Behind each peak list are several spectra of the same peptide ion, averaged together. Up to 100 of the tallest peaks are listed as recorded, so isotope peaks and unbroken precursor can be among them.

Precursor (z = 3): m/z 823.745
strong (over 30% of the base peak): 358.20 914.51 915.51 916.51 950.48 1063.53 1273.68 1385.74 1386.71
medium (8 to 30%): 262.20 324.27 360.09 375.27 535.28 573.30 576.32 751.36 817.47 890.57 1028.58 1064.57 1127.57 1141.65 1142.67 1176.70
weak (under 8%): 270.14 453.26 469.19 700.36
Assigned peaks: b16-H2O 2+ 915.51, y8 950.48, y11 1273.68, y9 1063.53, y3-NH3 358.20, y9 13C 1064.57, y10 1176.70, y4 535.28, y2 262.20, y15 2+ 890.57, y3 375.27, b13-H2O 2+ 751.36
ID: FSQVIDEDVYPILSLQSC[+57.0215]LDK
Confidence: very likely, 90%
Modifications: carbamidomethylation on C18
Formula: C110H173N25O37S
Calculated monoisotopic mass: 2468.2145 Da
Protein: Argininosuccinate lyase (argH, P11447)
Residues: 413-433
Species: Escherichia coli
Stretches of unproven order: F1-D6, E7-Y10, S14-S17, D20-K21

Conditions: The specimen is from Escherichia coli. MS2 fragmentation method: HCD. Fragment masses are of low resolution, good to about 0.5 m/z.